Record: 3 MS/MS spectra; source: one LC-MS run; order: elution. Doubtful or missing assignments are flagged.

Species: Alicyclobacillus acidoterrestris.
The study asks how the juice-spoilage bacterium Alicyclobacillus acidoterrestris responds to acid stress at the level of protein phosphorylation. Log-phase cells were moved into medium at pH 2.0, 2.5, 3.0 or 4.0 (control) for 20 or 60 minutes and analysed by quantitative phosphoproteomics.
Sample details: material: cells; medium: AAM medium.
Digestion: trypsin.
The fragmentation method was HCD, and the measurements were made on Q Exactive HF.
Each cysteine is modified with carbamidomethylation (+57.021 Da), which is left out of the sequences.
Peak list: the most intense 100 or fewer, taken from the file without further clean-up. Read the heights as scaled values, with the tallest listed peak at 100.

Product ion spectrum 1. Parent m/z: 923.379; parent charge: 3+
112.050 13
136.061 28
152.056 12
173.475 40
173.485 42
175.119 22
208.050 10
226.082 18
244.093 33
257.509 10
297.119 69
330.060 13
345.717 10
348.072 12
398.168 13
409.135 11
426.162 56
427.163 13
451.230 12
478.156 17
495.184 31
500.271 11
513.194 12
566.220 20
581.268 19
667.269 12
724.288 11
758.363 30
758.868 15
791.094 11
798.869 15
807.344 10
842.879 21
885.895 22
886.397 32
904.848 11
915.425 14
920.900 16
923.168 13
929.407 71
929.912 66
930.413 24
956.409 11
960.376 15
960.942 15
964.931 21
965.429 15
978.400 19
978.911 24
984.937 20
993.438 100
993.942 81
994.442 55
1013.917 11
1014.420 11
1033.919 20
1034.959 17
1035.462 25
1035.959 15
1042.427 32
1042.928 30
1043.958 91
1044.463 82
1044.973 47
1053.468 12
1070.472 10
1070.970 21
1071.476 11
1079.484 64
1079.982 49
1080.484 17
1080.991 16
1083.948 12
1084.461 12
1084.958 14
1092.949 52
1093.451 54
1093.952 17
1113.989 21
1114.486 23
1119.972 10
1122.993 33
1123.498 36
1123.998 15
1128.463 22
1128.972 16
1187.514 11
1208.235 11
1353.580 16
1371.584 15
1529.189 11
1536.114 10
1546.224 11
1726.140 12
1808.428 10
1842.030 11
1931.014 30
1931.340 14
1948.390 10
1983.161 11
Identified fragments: 175.119 = y1; 581.268 = y5; 978.400 = y18^2+; 1013.917 = y19^2+; 1042.427 = y20^2+; 1092.949 = y21^2+; 1128.463 = y22^2+; 297.119 = b3; 426.162 = b4; 513.194 = b5; 1353.580 = y13-H3PO4; 885.895 = y17-H3PO4^2+; 929.407 = y18-H3PO4^2+; 964.931 = y19-H3PO4^2+; 993.438 = y20-H3PO4^2+; 1033.919 = y20-NH3^2+; 1043.958 = y21-H3PO4^2+; 1083.948 = y21-H2O^2+; 1079.484 = y22-H3PO4^2+; 1122.993 = y23-H3PO4^2+; 1187.514 = y24-H3PO4^2+; 409.135 = b4-NH3; 495.184 = b5-H2O; 566.220 = b6-H2O; 667.269 = b7-H2O; 724.288 = b8-H2O; 398.168 = a4; 226.082 = NE-H2O internal; 244.093 = NE internal; 427.163 = b4 iso1; 886.397 = y17-H3PO4^2+ iso1; 929.912 = y18-H3PO4^2+ iso1; 930.413 = y18-H3PO4^2+ iso2; 965.429 = y19-H3PO4^2+ iso1; 978.911 = y18^2+ iso1; 993.942 = y20-H3PO4^2+ iso1; 994.442 = y20-H3PO4^2+ iso2; 1014.420 = y19^2+ iso1; 1042.928 = y20^2+ iso1; 1044.463 = y21-H3PO4^2+ iso1; 1044.973 = y21-H3PO4^2+ iso2; 1079.982 = y22-H3PO4^2+ iso1; 1080.484 = y22-H3PO4^2+ iso2; 1080.991 = y22-H3PO4^2+ iso3; 1093.451 = y21^2+ iso1; 1093.952 = y21^2+ iso2; 1123.498 = y23-H3PO4^2+ iso1; 1123.998 = y23-H3PO4^2+ iso2; 1128.972 = y22^2+ iso1
Candidate sequences:
1. [-17.0265]-QANESATGASSSSRPSYGGNS[+79.9663]QGGYER | possible, 50%
2. [-17.0265]-QANESATGASSSS[+79.9663]RPSYGGNSQGGYER | unlikely, 30%
3. [-17.0265]-QANESATGASSSSRPS[+79.9663]YGGNSQGGYER | unlikely, 10%
4. [-17.0265]-QANESATGASSS[+79.9663]SRPSYGGNSQGGYER | unlikely, 5%
The peaks do not settle the modification site.
Precursor neutral mass: 2767.115 Da

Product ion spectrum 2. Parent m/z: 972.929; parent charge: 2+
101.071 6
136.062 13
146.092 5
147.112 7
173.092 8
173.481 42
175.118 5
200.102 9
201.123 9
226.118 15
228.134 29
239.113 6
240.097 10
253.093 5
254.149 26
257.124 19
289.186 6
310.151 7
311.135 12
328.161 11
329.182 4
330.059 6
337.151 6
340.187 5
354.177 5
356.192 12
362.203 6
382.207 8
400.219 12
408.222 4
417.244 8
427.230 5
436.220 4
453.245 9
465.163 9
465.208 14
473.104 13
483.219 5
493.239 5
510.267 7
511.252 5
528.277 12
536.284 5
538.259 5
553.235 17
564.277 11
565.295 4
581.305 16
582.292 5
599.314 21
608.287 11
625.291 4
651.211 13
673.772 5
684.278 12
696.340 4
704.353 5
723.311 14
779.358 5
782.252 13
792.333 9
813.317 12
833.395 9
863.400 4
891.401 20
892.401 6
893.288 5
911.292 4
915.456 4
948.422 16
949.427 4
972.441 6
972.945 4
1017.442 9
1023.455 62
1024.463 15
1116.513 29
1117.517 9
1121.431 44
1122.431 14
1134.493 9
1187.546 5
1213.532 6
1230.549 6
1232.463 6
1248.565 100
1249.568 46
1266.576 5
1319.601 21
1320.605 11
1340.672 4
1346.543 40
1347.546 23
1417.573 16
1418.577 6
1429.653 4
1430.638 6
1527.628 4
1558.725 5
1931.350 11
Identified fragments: 651.211 = y6; 782.252 = y7; 911.292 = y8; 1121.431 = y10; 1346.543 = y12; 673.772 = y12^2+; 1417.573 = y13; 173.092 = b2; 400.219 = b4; 528.277 = b5; 599.314 = b6; 553.235 = y6-H3PO4; 684.278 = y7-H3PO4; 813.317 = y8-H3PO4; 893.288 = y8-H2O; 1023.455 = y10-H3PO4; 1232.463 = y11-NH3; 1248.565 = y12-H3PO4; 1319.601 = y13-H3PO4; 1527.628 = y14-H2O; 254.149 = b3-H2O; 382.207 = b4-H2O; 510.267 = b5-H2O; 511.252 = b5-NH3; 581.305 = b6-H2O; 582.292 = b6-NH3; 200.102 = QA internal; 201.123 = TV internal; 226.118 = PQ internal; 228.134 = VQ internal; 253.093 = HD internal; 257.124 = QQ internal; 328.161 = QQA internal; 329.182 = TVQ internal; 340.187 = PIE internal; 356.192 = VQQ internal; 427.230 = VQQA internal; 565.295 = PQPIE internal; 608.287 = PIEMH internal; 696.340 = PQPIEM internal; 723.311 = PIEMHD internal; 101.071 = Q immonium; 1024.463 = y10-H3PO4 iso1; 1122.431 = y10 iso1; 1249.568 = y12-H3PO4 iso1; 1320.605 = y13-H3PO4 iso1; 1347.546 = y12 iso1; 1418.577 = y13 iso1
Candidate sequences:
1. ATVQQAPQPIEMHDS[+79.9663]VGG | probable, 90%
Calculated monoisotopic mass: 1943.8448 Da | Precursor neutral mass: 1943.843 Da | Residues whose order the peaks leave open: A1-T2, V3-Q4, P7-Q8, P9-I10, H13-G18

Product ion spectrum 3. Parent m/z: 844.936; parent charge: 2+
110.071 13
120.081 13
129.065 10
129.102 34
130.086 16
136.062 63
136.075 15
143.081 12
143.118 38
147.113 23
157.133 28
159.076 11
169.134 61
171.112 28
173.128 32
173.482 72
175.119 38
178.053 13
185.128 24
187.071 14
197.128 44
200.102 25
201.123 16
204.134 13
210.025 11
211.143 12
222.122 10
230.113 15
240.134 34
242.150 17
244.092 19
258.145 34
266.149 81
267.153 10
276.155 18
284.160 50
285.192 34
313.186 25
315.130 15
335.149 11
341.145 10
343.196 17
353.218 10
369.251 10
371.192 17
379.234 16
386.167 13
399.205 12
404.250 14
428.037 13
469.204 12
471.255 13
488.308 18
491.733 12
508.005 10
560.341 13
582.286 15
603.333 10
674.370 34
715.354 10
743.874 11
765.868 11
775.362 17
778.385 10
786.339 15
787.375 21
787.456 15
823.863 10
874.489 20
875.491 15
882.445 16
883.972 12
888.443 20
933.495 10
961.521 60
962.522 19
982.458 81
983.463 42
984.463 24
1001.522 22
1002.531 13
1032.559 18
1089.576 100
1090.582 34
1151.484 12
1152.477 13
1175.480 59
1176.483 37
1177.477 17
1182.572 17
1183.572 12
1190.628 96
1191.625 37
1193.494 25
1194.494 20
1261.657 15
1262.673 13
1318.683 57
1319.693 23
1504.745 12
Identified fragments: 147.113 = y1; 276.155 = y2; 488.308 = y4; 603.333 = y5; 674.370 = y6; 787.456 = y7; 874.489 = y8; 961.521 = y9; 1032.559 = y10; 1089.576 = y11; 1190.628 = y12; 1261.657 = y13; 1318.683 = y14; 1504.745 = y16; 185.128 = b2; 242.150 = b3; 371.192 = b4; 129.102 = y1-H2O; 130.086 = y1-NH3; 258.145 = y2-H2O; 715.354 = y15-H2O^2+; 743.874 = y16-H2O^2+; 582.286 = b7-H2O; 157.133 = a2; 343.196 = a4; 230.113 = GAT internal; 244.092 = GEG internal; 315.130 = AGEG internal; 875.491 = y8 iso1; 962.522 = y9 iso1; 1090.582 = y11 iso1; 1191.625 = y12 iso1; 1319.693 = y14 iso1
Candidate sequences:
1. LAGEGATGASSIADLVEK | confident, 99%
Calculated monoisotopic mass: 1687.8628 Da | Precursor neutral mass: 1687.857 Da | Residues whose order the peaks leave open: L1-A2, L15-V16